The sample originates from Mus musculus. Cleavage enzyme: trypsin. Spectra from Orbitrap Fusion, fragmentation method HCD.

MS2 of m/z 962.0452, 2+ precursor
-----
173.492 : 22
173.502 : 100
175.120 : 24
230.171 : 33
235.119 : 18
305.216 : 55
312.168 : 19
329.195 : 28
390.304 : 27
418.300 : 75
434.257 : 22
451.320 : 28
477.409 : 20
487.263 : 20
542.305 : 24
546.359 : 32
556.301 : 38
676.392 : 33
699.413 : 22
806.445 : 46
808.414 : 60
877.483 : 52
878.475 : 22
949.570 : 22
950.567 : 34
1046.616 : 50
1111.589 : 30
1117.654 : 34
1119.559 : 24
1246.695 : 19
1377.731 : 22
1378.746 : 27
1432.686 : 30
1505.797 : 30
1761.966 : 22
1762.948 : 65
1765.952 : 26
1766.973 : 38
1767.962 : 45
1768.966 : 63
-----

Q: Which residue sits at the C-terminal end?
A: R = arginine.

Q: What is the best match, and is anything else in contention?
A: [+304.2071]-LQMEAPHIIVGTPGR
Assignment confidence: 99%

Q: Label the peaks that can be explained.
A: 175.120 -> y1, 235.119 -> internal PH, 305.216 -> whole tag, 312.168 -> y3-17, 329.195 -> y3, 390.304 -> a1, 418.300 -> b1, 487.263 -> y5, 546.359 -> b2, 556.301 -> b7^2+, 699.413 -> y7, 806.445 -> b4, 877.483 -> b5, 949.570 -> y9, 1046.616 -> y10, 1111.589 -> b7, 1117.654 -> y11, 1246.695 -> y12, 1377.731 -> y13, 1378.746 -> y13 iso1, 1505.797 -> y14